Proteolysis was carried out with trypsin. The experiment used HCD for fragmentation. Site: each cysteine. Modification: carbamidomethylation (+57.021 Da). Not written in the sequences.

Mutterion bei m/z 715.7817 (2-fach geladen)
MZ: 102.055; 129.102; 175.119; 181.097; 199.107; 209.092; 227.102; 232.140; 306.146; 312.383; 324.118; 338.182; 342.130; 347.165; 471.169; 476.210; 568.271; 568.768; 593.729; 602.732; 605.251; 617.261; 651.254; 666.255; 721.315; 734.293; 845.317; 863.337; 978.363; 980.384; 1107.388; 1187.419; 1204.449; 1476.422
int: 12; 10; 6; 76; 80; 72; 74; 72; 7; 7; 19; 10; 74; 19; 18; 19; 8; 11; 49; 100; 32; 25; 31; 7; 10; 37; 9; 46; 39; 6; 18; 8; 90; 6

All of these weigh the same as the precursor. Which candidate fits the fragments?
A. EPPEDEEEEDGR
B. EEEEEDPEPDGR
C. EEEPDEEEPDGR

A; EPPEDEEEEDGR.

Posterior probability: 99%
Peak assignments: 102.055 a1, 175.119 y1, 199.107 a2, 209.092 b2-H2O, 227.102 b2, 232.140 y2, 306.146 b3-H2O, 324.118 internal-PED-H2O, 342.130 internal-PED, 347.165 y3, 471.169 internal-PEDE, 476.210 y4, 593.729 y10-H2O(2+), 602.732 y10(2+), 605.251 y5, 651.254 y11(2+), 734.293 y6, 863.337 y7, 978.363 y8, 1204.449 y10